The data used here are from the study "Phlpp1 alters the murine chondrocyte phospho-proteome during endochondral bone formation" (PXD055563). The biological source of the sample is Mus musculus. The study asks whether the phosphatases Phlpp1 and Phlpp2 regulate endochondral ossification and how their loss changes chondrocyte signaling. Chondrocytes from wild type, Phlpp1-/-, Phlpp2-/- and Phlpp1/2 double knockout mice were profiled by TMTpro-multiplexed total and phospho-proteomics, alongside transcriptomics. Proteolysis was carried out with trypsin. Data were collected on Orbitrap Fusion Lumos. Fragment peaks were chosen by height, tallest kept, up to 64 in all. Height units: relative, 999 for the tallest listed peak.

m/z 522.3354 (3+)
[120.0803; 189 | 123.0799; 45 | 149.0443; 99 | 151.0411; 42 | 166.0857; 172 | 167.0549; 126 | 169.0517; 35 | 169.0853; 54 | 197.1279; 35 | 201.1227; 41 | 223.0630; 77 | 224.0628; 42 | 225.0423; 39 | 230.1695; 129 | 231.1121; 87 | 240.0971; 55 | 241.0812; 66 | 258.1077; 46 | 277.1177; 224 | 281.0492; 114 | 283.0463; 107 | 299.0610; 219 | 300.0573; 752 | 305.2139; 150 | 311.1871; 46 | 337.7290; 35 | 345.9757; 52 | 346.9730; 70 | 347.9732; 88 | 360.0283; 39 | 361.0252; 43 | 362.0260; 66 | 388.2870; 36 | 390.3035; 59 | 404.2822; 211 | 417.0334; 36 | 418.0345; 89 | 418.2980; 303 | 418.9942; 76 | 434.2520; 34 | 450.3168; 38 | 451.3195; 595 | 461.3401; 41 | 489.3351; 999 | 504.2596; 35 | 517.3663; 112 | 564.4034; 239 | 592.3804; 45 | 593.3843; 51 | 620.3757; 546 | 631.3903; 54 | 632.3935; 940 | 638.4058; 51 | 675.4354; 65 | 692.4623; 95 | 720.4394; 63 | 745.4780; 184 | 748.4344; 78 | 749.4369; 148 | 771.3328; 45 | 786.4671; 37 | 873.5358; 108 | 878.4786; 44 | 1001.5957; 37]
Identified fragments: 451.32: y_1 +K[TMTpro], 564.40: y_2 +I, 692.46: y_3 +Q, 404.28: b_1 +[TMTpro]-V, 517.37: b_2 +L, 632.39: b_3 +D, 745.48: b_4 +L, 873.54: b_5 +Q, 1001.60: b_6 +Q, 675.44: y_3-NH3, 305.21: tag ion
Plausible peptides:
* [TMTpro]-VLDLQQIK[TMTpro], probability 0.99
Modifications: a TMTpro tag on the N-terminus and a TMTpro tag on K8
Formula: C59[13C]14H127N13[15N]4O19
Intensity explained: 31%
Bonds covered: 7 of 7
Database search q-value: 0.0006
Organism: Mus musculus
Neutral mass: 1563.984 Da
Residues whose order the peaks leave open: none